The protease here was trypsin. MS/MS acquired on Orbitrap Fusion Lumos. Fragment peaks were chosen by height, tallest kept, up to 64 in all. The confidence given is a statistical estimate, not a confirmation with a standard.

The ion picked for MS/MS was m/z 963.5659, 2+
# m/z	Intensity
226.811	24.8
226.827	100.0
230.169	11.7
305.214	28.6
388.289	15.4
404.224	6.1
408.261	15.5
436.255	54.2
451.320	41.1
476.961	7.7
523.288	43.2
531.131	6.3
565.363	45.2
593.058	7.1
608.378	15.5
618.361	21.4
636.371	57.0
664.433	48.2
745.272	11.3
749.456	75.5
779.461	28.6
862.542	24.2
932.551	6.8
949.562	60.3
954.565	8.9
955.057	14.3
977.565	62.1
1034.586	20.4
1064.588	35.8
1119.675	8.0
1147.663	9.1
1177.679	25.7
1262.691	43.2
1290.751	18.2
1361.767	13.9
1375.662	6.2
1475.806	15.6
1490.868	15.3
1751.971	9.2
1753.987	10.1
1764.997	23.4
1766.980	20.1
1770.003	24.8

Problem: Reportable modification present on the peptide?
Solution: Yes, report a TMTpro tag on the N-terminus and a TMTpro tag on K12.

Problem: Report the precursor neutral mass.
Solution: From (m/z − 1.00728) × 2 we get 1925.117 Da.

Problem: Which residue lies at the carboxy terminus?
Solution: K, lysine.

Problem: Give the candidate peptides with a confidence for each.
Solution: [TMTpro]-MSILLDGLDVNK[TMTpro] (firm)

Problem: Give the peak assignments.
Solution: 305.214 whole tag, 408.261 a1, 436.255 b1, 451.320 y1, 523.288 b2, 565.363 y2, 608.378 a3, 618.361 b3-H2O, 636.371 b3, 664.433 y3, 749.456 b4, 779.461 y4, 862.542 b5, 949.562 y6, 954.565 precursor-H2O²⁺, 955.057 precursor-NH3²⁺, 977.565 b6, 1034.586 b7, 1064.588 y7, 1119.675 a8, 1147.663 b8, 1177.679 y8, 1262.691 b9, 1290.751 y9, 1361.767 b10, 1475.806 b11, 1490.868 y11

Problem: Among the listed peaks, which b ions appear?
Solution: b1, b2, b3, b4, b5, b6, b7, b8, b9, b10 and b11.

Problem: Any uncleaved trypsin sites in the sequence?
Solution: There are none.